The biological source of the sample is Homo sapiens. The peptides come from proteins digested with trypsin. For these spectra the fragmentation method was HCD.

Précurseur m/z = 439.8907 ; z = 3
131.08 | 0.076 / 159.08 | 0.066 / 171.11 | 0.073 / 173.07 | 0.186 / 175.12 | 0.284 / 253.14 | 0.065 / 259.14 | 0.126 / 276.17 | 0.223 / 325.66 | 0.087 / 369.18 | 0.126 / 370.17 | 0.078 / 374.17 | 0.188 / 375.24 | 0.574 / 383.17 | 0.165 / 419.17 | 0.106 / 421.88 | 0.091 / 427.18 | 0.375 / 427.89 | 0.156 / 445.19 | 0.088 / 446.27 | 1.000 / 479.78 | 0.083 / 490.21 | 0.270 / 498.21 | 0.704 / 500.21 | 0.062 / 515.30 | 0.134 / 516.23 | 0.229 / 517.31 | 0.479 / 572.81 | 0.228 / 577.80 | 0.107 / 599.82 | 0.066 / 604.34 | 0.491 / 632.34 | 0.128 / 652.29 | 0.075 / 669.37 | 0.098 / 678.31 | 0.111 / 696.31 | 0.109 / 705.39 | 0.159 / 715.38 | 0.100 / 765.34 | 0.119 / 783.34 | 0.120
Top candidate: [Acetyl]-RMDAPTSAAVTR (confidence 0.99)
PTMs: acetylation on the N-terminus
Formula: C53H92N18O19S
Precursor mass error: -0.3 ppm
Intensity explained: 65%
Bonds covered: 9 of 11
Order taken from the database: R1-D3
Peak assignments: 131.08 -> internal-SA-28 | 159.08 -> internal-SA | 171.11 -> internal-AV | 175.12 -> y(1) | 259.14 -> y(2)-17 | 276.17 -> y(2) | 375.24 -> y(3) | 427.18 -> b(3)-18 | 445.19 -> b(3) | 446.27 -> y(4) | 498.21 -> b(4)-18 | 516.23 -> b(4) | 517.31 -> y(5) | 604.34 -> y(6) | 696.31 -> b(6)-18 | 705.39 -> y(7) | 783.34 -> b(7)-18